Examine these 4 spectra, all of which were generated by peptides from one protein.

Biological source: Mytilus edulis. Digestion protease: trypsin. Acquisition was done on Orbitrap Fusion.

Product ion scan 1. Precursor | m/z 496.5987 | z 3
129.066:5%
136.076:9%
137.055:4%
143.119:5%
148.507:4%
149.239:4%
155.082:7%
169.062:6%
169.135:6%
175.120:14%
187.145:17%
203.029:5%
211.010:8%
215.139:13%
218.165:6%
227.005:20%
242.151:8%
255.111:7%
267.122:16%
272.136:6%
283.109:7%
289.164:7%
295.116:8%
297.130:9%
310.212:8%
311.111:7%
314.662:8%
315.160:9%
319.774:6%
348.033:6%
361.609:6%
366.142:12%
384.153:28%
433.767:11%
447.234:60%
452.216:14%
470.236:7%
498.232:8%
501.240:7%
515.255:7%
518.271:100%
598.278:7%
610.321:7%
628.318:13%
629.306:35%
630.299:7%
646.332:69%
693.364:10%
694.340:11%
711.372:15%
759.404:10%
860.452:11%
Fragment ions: {"y1+ +R": 175.120, "y2+ +N": 289.164, "y4+ +GT": 447.234, "y5+ +A": 518.271, "y6+ +Q": 646.332, "b5+": 515.255, "y2-NH3+": 272.136, "y5-NH3+": 501.240, "y6-H2O+": 628.318, "y6-NH3+": 629.306, "y6-H2O++": 314.662, "y6-NH3++": 315.160, "b2-H2O+": 169.062, "b3-H2O+": 283.109, "b4-H2O+": 384.153, "b6-H2O+": 610.321, "b7-H2O+": 711.372, "AG internal": 129.066, "TL-CO internal": 187.145, "TL internal": 215.139, "LQ internal": 242.151}
Top candidate: EGNTLLTLQAGTNR
Estimated confidence: 0.99

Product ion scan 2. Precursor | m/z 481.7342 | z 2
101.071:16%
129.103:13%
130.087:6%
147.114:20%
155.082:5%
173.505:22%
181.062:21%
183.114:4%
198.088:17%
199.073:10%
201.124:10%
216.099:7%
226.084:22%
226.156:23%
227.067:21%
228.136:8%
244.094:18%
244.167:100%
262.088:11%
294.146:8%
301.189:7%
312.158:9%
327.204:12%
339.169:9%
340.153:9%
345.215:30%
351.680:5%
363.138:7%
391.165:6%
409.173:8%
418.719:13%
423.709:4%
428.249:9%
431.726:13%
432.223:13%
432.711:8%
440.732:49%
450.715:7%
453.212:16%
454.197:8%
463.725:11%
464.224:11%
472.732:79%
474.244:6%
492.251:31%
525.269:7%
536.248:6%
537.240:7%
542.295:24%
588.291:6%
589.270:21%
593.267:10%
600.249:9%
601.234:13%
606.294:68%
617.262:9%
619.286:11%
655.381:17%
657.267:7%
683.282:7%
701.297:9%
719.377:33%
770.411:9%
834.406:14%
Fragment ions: {"y1+ +K": 147.114, "y2+ +P": 244.167, "y3+ +T": 345.215, "y4+ +M[Oxidation]": 492.251, "y5+ +N": 606.294, "y6+ +L": 719.377, "y7+ +D": 834.406, "b2+ +QD": 244.094, "y1-H2O+": 129.103, "y1-NH3+": 130.087, "y2-H2O+": 226.156, "y3-H2O+": 327.204, "y4-CH4SO+": 428.249, "y4-H2O+": 474.244, "y5-CH4SO+": 542.295, "y5-NH3+": 589.270, "y6-CH4SO+": 655.381, "y6-NH3++": 351.680, "y7-CH4SO+": 770.411, "b2-H2O+": 226.084, "b2-NH3+": 227.067, "b3-H2O+": 339.169, "b3-NH3+": 340.153, "b4-H2O+": 453.212, "b4-NH3+": 454.197, "b5-H2O+": 600.249, "b5-NH3+": 601.234, "b6-H2O+": 701.297, "a1+": 101.071, "a2+": 216.099, "precursor-H2O++": 472.732, "LN internal": 228.136, "NM[Oxidation] internal": 262.088, "NM[Oxidation]T internal": 363.138}
Top candidate: QDLNM[Oxidation]TPK
Estimated confidence: 0.99

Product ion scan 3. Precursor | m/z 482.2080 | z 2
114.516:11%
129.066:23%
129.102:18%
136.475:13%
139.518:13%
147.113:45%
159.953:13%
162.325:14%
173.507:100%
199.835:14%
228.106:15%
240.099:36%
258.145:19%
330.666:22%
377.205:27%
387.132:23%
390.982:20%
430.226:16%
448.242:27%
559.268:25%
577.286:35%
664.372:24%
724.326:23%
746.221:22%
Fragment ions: {"y1+ +K": 147.113, "y3+ +TE": 377.205, "y4+ +A": 448.242, "y5+ +E": 577.286, "y6+ +M[Oxidation]": 724.326, "b2+ +[Gln->pyro-Glu]-QQ": 240.099, "b3+ +M[Oxidation]": 387.132, "y1-H2O+": 129.102, "y2-H2O+": 258.145, "y5-H2O+": 559.268}
Top candidate: [Gln->pyro-Glu]-QQM[Oxidation]EATEK
Estimated confidence: 0.99

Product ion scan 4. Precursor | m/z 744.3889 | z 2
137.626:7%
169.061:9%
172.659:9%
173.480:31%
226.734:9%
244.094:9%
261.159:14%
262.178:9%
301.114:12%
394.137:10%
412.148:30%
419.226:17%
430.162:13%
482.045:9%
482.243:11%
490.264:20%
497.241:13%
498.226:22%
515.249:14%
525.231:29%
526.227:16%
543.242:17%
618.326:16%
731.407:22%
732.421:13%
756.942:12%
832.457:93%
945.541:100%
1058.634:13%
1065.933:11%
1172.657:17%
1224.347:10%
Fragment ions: {"y2+ +NK": 261.159, "y4+ +GT": 419.226, "y5+ +A": 490.264, "y6+ +Q": 618.326, "y7+ +L": 731.407, "y8+ +T": 832.457, "y9+ +I": 945.541, "y10+ +I": 1058.634, "y11+ +N": 1172.657, "b4+": 430.162, "b5+ +I": 543.242, "b2-H2O+": 169.061, "b4-H2O+": 412.148, "b5-H2O+": 525.231, "a5+": 515.249, "EN internal": 244.094, "GEN internal": 301.114}
Top candidate: EGENIITLQAGTNK
Estimated confidence: 0.99

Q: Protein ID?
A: Transgelin (MEDL_50287, A0A8S3UAI8).

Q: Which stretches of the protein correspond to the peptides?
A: EGNTLLTLQAGTNR (238-251), EGENIITLQAGTNK (278-291), QDLNMTPK (402-409), QQMEATEK (416-423).

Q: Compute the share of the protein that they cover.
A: The protein has 431 residues and they cover 44 of them (10%).